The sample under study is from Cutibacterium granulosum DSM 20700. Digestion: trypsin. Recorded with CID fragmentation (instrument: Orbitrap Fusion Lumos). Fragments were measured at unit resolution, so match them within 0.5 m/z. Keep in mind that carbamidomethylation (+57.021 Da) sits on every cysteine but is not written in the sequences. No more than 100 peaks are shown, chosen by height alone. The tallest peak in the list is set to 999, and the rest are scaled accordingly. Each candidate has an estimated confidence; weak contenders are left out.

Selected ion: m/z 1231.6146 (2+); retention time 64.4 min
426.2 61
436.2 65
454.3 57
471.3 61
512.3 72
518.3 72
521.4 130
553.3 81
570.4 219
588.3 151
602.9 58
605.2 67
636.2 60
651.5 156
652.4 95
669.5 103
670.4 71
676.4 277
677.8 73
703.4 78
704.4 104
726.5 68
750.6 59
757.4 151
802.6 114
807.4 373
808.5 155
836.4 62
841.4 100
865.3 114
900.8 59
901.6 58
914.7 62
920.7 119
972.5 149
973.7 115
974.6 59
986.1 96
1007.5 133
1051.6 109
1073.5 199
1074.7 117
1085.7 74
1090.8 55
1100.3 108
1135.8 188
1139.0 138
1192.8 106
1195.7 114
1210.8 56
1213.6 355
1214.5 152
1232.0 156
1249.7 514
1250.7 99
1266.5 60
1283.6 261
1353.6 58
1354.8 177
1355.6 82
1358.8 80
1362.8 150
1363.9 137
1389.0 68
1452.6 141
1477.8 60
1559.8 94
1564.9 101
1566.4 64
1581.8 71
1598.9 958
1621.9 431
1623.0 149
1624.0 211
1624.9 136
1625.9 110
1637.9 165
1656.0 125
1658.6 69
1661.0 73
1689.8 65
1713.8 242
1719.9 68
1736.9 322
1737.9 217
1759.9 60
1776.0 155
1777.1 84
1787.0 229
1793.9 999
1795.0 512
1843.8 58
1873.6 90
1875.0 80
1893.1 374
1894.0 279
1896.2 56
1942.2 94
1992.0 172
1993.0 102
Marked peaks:
- y6+, 518.3
- y8+, 676.4
- y9+, 807.4
- y11+, 1007.5
- y15+, 1249.7
- y16+, 1362.8
- y17+, 1477.8
- y18+, 1564.9
- y19+, 1621.9
- y20+, 1736.9
- y21+, 1793.9
- y22+, 1893.1
- y23+, 1992.0
- b5+, 471.3
- b6+, 570.4
- b7+, 669.5
- b8+, 726.5
- b13+, 1213.6
- b19+, 1656.0
- b20+, 1787.0
- b21+, 1843.8
- y20-NH3+, 1719.9
- y22-H2O+, 1875.0
- b5-NH3+, 454.3
- b6-NH3+, 553.3
- b7-H2O+, 651.5
- b13-H2O+, 1195.7
- b19-H2O+, 1637.9
- y9+ iso1, 808.5
- b13+ iso1, 1214.5
- y15+ iso1, 1250.7
- y16+ iso1, 1363.9
- y19+ iso1, 1623.0
- y20+ iso1, 1737.9
- y21+ iso1, 1795.0
- y22+ iso1, 1894.0
- y23+ iso1, 1993.0
Leading candidate: VSQGVVVGN(deam)GSDIGGGASIMGTLSGGGK (confidence 0.99)
Modifications: deamidation on N9; Chemical formula: C101H172N30O39S; Calculated mass: 2461.2119 Da; Intensity explained: 51%; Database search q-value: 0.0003; Source protein: 2,3,4,5-tetrahydropyridine-2,6-dicarboxylate N-succinyltransferase (dapD, A0A9X5R0T3); Protein's organism: Cutibacterium granulosum; Stretches of unproven order: V1-V5, G14-A17, S18-I19, L23-K28